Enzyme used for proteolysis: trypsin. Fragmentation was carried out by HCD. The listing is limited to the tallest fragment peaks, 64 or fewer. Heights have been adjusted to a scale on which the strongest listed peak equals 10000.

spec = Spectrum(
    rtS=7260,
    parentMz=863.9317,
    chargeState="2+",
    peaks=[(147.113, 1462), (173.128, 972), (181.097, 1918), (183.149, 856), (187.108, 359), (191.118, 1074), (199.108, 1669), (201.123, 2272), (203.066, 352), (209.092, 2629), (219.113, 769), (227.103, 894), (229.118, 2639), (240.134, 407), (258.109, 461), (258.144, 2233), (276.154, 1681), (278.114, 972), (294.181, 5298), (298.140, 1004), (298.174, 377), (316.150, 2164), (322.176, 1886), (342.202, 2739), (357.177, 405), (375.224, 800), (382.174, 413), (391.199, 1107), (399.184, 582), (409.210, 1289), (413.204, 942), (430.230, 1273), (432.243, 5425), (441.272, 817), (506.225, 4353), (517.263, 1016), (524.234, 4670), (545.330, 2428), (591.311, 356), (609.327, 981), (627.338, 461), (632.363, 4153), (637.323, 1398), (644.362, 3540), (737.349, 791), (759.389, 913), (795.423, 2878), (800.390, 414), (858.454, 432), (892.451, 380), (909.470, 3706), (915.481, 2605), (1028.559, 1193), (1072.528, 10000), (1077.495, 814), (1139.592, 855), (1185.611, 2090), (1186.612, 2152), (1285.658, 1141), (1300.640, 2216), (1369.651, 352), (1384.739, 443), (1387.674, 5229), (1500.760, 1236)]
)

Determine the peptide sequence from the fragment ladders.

The precursor ion (m/z 863.9317, charge 2+) has a neutral mass of 1725.849 Da.

y ladder from the C-terminus, baseline water + proton = 19.018:
y1 147.113: +128.095 = K
y2 276.154: +129.041 = E
y3 375.224: +99.070 = V
y4 432.243: +57.019 = G
y5 545.330: +113.087 = L/I
y6 632.363: +87.033 = S
y7 795.423: +163.060 = Y
y8 909.470: +114.047 = N
y9 1072.528: +163.058 = Y
y10 1185.611: +113.083 = L/I
y11 1300.640: +115.029 = D
y12 1387.674: +87.034 = S
y13 1500.760: +113.086 = L/I
Difference between MH+ and the last y ion: 226.10 = a mass that would fit E + P

From these steps alone: <226.10>LSDLYNYSLGVEK. L is written for L/I.

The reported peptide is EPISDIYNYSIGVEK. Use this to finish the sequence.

226.10: EP, 226.095 by calculation
Peptide mass: 1725.846 Da (calculated).

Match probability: 99%
Peak assignments: [(147.113, "y1"), (173.128, "int IS-CO"), (199.108, "a2"), (201.123, "int IS"), (203.066, "int SD"), (209.092, "b2-H2O"), (227.103, "b2"), (229.118, "int DI"), (258.144, "y2-H2O"), (276.154, "y2"), (278.114, "int YN"), (298.140, "int ISD-H2O"), (298.174, "int PIS"), (316.150, "int ISD"), (322.176, "b3-H2O"), (375.224, "y3"), (391.199, "int IYN"), (409.210, "b4-H2O"), (413.204, "int PISD"), (432.243, "y4"), (506.225, "int DIYN"), (524.234, "b5-H2O"), (545.330, "y5"), (632.363, "y6"), (637.323, "b6-H2O"), (795.423, "y7"), (800.390, "b7-H2O"), (892.451, "y8-NH3"), (909.470, "y8"), (1072.528, "y9"), (1077.495, "b9-H2O"), (1185.611, "y10"), (1186.612, "y10 iso1"), (1300.640, "y11"), (1369.651, "y12-H2O"), (1387.674, "y12"), (1500.760, "y13")]